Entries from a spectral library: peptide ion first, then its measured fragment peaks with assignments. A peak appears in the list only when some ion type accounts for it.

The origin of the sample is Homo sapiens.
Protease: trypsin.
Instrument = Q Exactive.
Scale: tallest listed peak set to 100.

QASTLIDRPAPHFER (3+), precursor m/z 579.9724
101.071: 12 a1+
102.055: 6 immonium E
110.072: 10 immonium H
120.081: 8 immonium F
131.082: 13 internal AS-CO
159.076: 8 internal AS
172.108: 21 a2+
175.119: 41 y1+
182.092: 25 b2-H2O+
183.076: 12 b2-NH3+
187.144: 10 internal TL-CO
197.129: 4 internal TL-H2O
200.103: 8 b2+
215.139: 7 internal TL
226.119: 11 y3++
269.126: 6 b3-H2O+
343.173: 12 y5++
371.156: 10 b4-NH3+
385.219: 3 internal IDR
451.228: 11 y3+
505.269: 53 y8++
562.783: 33 y9++
573.969: 100 prec-H2O+++
610.813: 4 y10-NH3++
619.324: 92 y10++
675.867: 56 y11++
685.340: 16 y5+
726.391: 26 y12++
739.358: 28 y6-NH3+
756.375: 3 y6+
760.897: 7 y13-H2O++
761.393: 10 y13-NH3++
769.907: 95 y13++
805.425: 27 y14++
853.429: 31 y7+
Match probability: 99%